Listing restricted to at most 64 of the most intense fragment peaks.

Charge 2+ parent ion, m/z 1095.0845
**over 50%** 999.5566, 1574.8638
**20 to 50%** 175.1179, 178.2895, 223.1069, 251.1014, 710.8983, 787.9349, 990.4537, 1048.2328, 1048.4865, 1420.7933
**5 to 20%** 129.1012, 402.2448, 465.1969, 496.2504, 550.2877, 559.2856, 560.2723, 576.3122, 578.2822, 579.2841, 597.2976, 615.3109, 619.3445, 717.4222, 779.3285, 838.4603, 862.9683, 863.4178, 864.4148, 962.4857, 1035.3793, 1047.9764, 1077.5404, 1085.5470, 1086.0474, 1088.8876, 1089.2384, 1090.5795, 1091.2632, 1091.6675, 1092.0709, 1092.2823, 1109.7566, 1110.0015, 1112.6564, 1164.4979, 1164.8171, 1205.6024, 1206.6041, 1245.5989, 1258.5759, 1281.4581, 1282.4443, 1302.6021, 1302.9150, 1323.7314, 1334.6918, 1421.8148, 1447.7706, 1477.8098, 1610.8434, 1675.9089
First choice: AGGLSGATPGPPNLPGQTTIQVR (90%)
Modifications: none
Formula: C94H157N29O31
Intensity explained: 44%
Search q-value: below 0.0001
From protein: RNA-binding protein MEX3D (Mex3d, Q3UE17)
Precursor neutral mass: 2188.154 Da
Identified fragments:
| m/z | ion |
|---|---|
| 175.12 | y1 |
| 402.24 | y3 |
| 717.42 | y6 |
| 999.56 | y9 |
| 1323.73 | y12 |
| 1420.79 | y13 |
| 710.90 | y13^2 |
| 1477.81 | y14 |
| 1574.86 | y15 |
| 787.93 | y15^2 |
| 1675.91 | y16 |
| 838.46 | y16^2 |
| 615.31 | b8 |
| 1077.54 | b13 |
| 496.25 | b7-H2O |
| 597.30 | b8-H2O |
| 576.31 | internal PGPPNL |
Further peaks fit a co-eluting peptide: SYVDLYLKDKVDETGNSLK/2 at m/z 1094.06, with b2 251.10, b4 465.20, b5 578.28, y6 619.34, y10 1090.58, y11 1205.60

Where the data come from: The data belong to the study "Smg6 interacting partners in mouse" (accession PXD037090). Source organism: Mus musculus. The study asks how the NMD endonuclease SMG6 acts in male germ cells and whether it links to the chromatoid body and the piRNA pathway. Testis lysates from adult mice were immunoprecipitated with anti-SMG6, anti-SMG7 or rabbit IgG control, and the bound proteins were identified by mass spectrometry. Conditions of this sample: material: chromatoid body from testis; genotype: control (Smg6 floxed, Ngn3-Cre negative); extract: DDX4 immunoprecipitation (chromatoid body isolation). The protease used was trypsin. Fragment spectra were generated by HCD and measured on LTQ Orbitrap Elite.